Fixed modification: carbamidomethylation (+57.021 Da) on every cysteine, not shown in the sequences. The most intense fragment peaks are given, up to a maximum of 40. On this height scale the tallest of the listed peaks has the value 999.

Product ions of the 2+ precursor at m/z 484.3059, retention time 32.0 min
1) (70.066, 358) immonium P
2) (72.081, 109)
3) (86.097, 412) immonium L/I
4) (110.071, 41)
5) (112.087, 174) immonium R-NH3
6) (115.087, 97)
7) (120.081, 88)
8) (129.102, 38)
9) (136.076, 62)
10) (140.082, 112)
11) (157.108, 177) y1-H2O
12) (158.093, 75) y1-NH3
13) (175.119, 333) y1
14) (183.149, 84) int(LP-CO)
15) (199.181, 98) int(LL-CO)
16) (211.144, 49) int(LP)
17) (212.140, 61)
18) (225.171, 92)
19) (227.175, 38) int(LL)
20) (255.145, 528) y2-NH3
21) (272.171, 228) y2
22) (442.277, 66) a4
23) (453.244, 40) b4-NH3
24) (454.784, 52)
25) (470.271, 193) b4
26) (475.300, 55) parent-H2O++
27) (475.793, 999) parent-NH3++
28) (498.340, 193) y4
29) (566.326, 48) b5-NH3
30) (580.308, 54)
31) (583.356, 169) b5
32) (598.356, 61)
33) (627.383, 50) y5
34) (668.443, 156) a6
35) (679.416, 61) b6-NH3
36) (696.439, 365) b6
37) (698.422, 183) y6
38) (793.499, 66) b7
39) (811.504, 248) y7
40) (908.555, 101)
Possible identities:
1) RLAELLPR (0.99)
Modifications: none | Calculated mass: 966.5974 Da | Bond coverage: 7 of 7 | Precursor neutral mass: 966.597 Da | Order not fixed by the main ion series: none

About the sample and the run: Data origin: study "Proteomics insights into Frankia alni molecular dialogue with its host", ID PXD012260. Species of origin: Frankia alni ACN14a. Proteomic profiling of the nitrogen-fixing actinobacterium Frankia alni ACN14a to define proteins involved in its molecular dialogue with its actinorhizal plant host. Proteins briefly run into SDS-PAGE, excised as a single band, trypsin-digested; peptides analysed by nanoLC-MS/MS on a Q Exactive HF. The sample: strain: ACN14a. Digest: trypsin.